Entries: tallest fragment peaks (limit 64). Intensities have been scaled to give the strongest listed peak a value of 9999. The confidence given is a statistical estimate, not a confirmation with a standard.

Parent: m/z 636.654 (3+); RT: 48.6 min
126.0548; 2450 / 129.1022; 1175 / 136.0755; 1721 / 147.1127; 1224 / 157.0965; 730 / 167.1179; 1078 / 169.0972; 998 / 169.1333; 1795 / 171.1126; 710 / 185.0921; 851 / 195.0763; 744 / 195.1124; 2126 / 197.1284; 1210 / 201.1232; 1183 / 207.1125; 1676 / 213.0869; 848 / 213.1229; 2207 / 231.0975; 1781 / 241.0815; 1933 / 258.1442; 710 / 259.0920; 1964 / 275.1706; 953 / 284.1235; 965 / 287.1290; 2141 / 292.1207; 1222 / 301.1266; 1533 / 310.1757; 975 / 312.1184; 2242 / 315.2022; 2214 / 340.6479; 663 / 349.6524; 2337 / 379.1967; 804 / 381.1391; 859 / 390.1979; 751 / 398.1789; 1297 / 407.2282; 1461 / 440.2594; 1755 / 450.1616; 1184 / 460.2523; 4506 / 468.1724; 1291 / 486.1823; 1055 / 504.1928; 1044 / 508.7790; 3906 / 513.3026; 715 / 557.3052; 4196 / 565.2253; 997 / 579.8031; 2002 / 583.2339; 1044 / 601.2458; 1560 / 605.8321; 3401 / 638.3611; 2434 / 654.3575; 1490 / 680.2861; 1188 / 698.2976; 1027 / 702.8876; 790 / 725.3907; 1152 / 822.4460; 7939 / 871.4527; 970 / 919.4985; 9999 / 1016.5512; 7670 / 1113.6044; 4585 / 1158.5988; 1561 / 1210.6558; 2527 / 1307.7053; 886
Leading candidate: EEASSPPPPPPPSPTPAPR (confident, 99%)
Mods: none; Elemental formula: C85H130N22O28; Share of listed intensity explained: 64%; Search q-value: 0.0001; Precursor neutral mass: 1906.940 Da; Order not fixed by the main ion series: A3-S5, P14-T15, P16-R19
Fragment assignments:
m/z 157.10: SP-CO internal
m/z 167.12: PP-CO internal
m/z 169.10: PA internal
m/z 185.09: SP internal
m/z 195.11: PP internal
m/z 231.10: a(2)
m/z 241.08: b(2)-H2O
m/z 259.09: b(2)
m/z 312.12: b(3)-H2O
m/z 379.20: SPPP internal
m/z 440.26: y(4)
m/z 460.25: y(9)++
m/z 486.18: b(5)-H2O
m/z 504.19: b(5)
m/z 508.78: y(10)++
m/z 557.31: y(11)++
m/z 583.23: b(6)-H2O
m/z 601.25: b(6)
m/z 605.83: y(12)++
m/z 638.36: y(6)
m/z 654.36: y(13)++
m/z 680.29: b(7)-H2O
m/z 698.30: b(7)
m/z 702.89: y(14)++
m/z 725.39: y(7)
m/z 822.45: y(8)
m/z 919.50: y(9)
m/z 1016.55: y(10)
m/z 1113.60: y(11)
m/z 1210.66: y(12)
m/z 1307.71: y(13)

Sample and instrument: In terms of species, the sample is from Marchantia polymorpha. Proteolysis: trypsin. The spectra come from Orbitrap Exploris 480, and fragmentation was by HCD.